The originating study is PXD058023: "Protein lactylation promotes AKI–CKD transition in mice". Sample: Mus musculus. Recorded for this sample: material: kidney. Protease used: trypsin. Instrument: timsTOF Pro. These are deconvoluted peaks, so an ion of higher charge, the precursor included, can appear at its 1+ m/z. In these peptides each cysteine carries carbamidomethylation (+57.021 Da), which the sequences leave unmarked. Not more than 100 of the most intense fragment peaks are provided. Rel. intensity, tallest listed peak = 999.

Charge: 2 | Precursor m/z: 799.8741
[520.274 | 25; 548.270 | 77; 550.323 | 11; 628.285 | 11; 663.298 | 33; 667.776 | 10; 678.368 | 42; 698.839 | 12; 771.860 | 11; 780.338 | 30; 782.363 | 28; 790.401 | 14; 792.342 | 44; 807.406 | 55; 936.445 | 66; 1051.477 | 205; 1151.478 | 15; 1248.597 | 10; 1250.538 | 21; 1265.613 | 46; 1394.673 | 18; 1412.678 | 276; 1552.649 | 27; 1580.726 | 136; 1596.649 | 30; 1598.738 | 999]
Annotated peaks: [(678.37, "y6+"), (807.41, "y7+ +E"), (936.45, "y8+ +E"), (1051.48, "y9+ +D"), (1265.61, "y10+ +K(+86.04)"), (1412.68, "y11+ +F"), (548.27, "b4+"), (663.30, "b5+ +D"), (792.34, "b6+ +E"), (1151.48, "b9+ +EET"), (1250.54, "b10+ +V"), (1248.60, "y10-NH3+"), (1394.67, "y11-H2O+"), (667.78, "b11-NH3++"), (520.27, "a4+"), (1598.74, "precursor+")]
Potential peptides:
  GEFK(+86.04)DEEETVTTK, probable, 90%
PTMs: hydroxyisobutyrylation on K4; Theoretical neutral mass: 1597.7359 Da; Matched intensity: 86%; Bonds covered: 8 of 12; Source protein: Clathrin interactor 1 (Clint1, Q99KN9); Neutral mass: 1597.734 Da